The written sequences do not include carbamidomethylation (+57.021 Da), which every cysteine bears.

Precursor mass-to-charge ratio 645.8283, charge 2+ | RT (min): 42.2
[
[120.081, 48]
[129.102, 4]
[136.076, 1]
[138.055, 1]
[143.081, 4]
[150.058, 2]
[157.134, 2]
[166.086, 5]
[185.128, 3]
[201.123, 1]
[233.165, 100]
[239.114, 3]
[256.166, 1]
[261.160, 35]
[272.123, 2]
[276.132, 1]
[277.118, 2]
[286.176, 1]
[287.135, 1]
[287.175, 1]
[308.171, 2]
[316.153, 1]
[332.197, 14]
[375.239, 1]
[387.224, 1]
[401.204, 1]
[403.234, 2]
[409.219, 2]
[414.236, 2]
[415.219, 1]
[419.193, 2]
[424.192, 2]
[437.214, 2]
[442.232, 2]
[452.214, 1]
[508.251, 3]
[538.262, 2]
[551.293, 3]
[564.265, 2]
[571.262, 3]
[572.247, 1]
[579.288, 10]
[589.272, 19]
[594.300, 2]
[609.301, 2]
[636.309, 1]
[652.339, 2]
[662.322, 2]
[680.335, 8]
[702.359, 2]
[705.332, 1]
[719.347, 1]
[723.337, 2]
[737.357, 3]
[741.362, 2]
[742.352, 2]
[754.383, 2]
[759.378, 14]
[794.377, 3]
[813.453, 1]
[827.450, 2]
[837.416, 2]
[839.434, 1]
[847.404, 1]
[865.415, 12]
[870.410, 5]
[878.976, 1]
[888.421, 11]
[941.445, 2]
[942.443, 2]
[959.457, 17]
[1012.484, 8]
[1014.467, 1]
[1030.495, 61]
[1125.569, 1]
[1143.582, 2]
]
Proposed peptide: FIAAEGIHTGQF
Estimated probability: 0.99
PTMs: none
Molecular formula: C60H87N15O17
Precursor mass error: +1.2 ppm
Intensity explained: 81%
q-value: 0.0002
Protein: Large ribosomal subunit protein uL2 (RPL8, P62917)
Organism: Homo sapiens
Precursor neutral mass: 1289.642 Da
Residues the ladder does not order: T9-Q11
Labelled peaks: {"imm. F": 120.08, "internal-AA": 143.08, "internal-IA-28": 157.13, "y1": 166.09, "internal-IA": 185.13, "a2": 233.17, "internal-HT": 239.11, "internal-IAA": 256.17, "b2": 261.16, "internal-AAE": 272.12, "y2-18": 276.13, "y2-17": 277.12, "internal-TGQ": 287.14, "internal-GIH": 308.17, "b3": 332.20, "a4": 375.24, "b4": 403.23, "internal-GIHT": 409.22, "internal-HTGQ": 424.19, "internal-EGIH": 437.21, "y4": 452.21, "y5-18": 571.26, "y5-17": 572.25, "y5": 589.27, "y6": 702.36, "y7-18": 741.36, "y7-17": 742.35, "y7": 759.38, "b8": 839.43, "y8-18": 870.41, "y8": 888.42, "y9-18": 941.45, "y9-18 isotope": 942.44, "y9": 959.46, "y10-18": 1012.48, "y10": 1030.50, "b11": 1125.57, "y11": 1143.58}

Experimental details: Taxonomy: Homo sapiens. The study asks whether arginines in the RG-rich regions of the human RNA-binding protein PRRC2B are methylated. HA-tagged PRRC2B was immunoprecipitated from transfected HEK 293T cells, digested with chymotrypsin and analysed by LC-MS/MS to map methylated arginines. Recorded for this sample: strain: HEK 293T; extract: chymotrypsin digest. The digesting enzyme was chymotrypsin. Instrument: Q Exactive; fragmentation: HCD.